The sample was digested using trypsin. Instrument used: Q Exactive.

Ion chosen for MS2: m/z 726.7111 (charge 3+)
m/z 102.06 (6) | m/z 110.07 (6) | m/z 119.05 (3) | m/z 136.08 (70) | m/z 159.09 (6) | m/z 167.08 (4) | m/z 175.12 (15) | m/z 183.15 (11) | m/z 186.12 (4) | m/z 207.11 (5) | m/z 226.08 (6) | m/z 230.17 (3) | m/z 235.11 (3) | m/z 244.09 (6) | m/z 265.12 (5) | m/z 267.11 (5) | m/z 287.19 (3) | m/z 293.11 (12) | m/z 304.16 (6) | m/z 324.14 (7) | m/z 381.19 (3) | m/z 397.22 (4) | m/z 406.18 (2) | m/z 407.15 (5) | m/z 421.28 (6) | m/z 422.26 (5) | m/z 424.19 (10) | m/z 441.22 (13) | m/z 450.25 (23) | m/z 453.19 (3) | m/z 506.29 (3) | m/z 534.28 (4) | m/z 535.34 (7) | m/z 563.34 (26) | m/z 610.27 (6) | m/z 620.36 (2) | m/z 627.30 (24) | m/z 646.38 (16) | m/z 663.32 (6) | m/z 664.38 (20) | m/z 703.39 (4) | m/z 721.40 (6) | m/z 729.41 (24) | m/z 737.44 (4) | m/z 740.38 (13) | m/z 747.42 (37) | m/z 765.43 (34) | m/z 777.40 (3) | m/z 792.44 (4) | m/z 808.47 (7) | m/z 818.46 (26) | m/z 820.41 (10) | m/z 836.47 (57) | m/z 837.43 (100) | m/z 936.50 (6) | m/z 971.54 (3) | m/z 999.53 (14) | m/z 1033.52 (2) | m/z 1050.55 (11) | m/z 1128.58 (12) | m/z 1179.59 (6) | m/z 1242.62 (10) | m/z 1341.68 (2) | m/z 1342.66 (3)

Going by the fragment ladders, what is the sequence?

The neutral mass is 2177.111 Da for the 3+ precursor at m/z 726.7111.

y ladder, starting at 19.018 for water plus a proton, read from the C-terminus:
y1 175.12: +156.10 = R
y2 304.16: +129.04 = E
y3 441.22: +137.06 = H
y4 627.30: +186.08 = W
y5 740.38: +113.08 = L/I
y6 837.43: +97.05 = P
y7 936.50: +99.07 = V
y8 1050.55: +114.05 = N
y9 1179.59: +129.04 = E
y10 1342.66: +163.07 = Y
Beyond the last y ion, up to the whole peptide (MH+): 835.46 = a stretch that the mass alone does not identify

b series, read from the N-terminus, starting from a proton (1.007):
b1 287.19: +286.18 = G with the terminal +229.16
b2 450.25: +163.06 = Y
b3 563.34: +113.09 = L/I
b4 664.38: +101.04 = T
b5 765.43: +101.05 = T
b6 836.47: +71.04 = A
b7 999.53: +163.06 = Y
b8 1128.58: +129.05 = E
b9 1242.62: +114.04 = N
b10 1341.68: +99.06 = V

The peptide assignment is [+229.1629]-GYITTAYENVPLWHER, for which the calculated mass is 2177.111 Da. Caveat: nothing in these steps tells L from I.

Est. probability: 99%
Assigned peaks:
mz,ion
102.06,imm. E
110.07,imm. H
136.08,imm. Y
159.09,imm. W
175.12,y1
207.11,AY-CO internal
226.08,EN-H2O internal
230.17,whole tag
235.11,AY internal
244.09,EN internal
265.12,YE-CO internal
267.11,HE internal
287.19,b1
293.11,YE internal
304.16,y2
324.14,WH internal
397.22,PLW internal
407.15,YEN internal
422.26,a2
424.19,y3-NH3
441.22,y3
450.25,b2
453.19,WHE internal
534.28,PLWH internal
535.34,a3
563.34,b3
610.27,y4-NH3
627.30,y4
646.38,b4-H2O
663.32,PLWHE internal
664.38,b4
737.44,a5
740.38,y5
747.42,b5-H2O
765.43,b5
808.47,a6
818.46,b6-H2O
820.41,y6-NH3
836.47,b6
837.43,y6
936.50,y7
971.54,a7
999.53,b7
1033.52,y8-NH3
1050.55,y8
1128.58,b8
1179.59,y9
1242.62,b9
1341.68,b10
1342.66,y10